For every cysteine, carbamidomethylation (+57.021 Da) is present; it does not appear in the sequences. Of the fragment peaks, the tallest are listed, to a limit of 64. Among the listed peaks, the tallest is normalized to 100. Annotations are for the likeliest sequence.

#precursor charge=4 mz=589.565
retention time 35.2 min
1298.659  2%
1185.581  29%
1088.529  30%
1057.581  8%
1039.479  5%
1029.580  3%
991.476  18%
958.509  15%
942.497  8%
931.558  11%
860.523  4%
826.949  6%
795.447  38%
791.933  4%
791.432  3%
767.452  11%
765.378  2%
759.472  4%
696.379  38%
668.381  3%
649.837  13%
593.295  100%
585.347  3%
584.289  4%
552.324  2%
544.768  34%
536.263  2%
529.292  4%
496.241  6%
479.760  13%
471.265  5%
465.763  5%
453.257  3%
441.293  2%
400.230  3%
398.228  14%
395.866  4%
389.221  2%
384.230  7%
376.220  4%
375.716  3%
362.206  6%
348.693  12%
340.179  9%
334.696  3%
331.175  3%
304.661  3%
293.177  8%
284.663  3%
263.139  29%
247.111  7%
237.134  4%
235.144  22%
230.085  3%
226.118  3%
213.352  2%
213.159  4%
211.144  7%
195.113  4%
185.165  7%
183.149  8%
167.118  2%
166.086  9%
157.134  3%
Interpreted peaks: 765.38 -> y(6); 991.48 -> y(8) +PE; 496.24 -> y(8)++; 1088.53 -> y(9) +P; 544.77 -> y(9)++; 1185.58 -> y(10) +P; 593.30 -> y(10)++; 395.87 -> y(10)+++; 1298.66 -> y(11) +L; 649.84 -> y(11)++; 400.23 -> b(4); 471.27 -> b(5) +A; 284.66 -> b(6)++ +P; 696.38 -> b(7) +Q; 348.69 -> b(7)++; 795.45 -> b(8) +V; 398.23 -> b(8)++; 958.51 -> b(9) +Y; 479.76 -> b(9)++; 1057.58 -> b(10) +V; 529.29 -> b(10)++; 584.29 -> y(10)-H2O++; 226.12 -> b(3)-H2O; 453.26 -> b(5)-H2O; 340.18 -> b(7)-NH3++; 389.22 -> b(8)-H2O++; 668.38 -> a(7); 767.45 -> a(8); 1029.58 -> a(10); 167.12 -> internal-PP-CO; 183.15 -> internal-LP-CO; 185.17 -> internal-VL-CO; 195.11 -> internal-PP; 211.14 -> internal-LP; 213.16 -> internal-VL; 235.14 -> internal-VY-CO; 263.14 -> internal-VY; 362.21 -> internal-VYV; 376.22 -> internal-YVL
Peptide call: GSVRAPQVYVLPPPEEEMTKK (very high, 99%)
Bond coverage: 11 of 20; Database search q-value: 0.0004; Stretches of unproven order: G1-R4, P14-E15, E16-K21

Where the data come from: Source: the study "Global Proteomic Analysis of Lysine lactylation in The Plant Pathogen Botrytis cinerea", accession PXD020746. The protease used was trypsin. The spectra come from Q Exactive HF, and fragmentation was by HCD.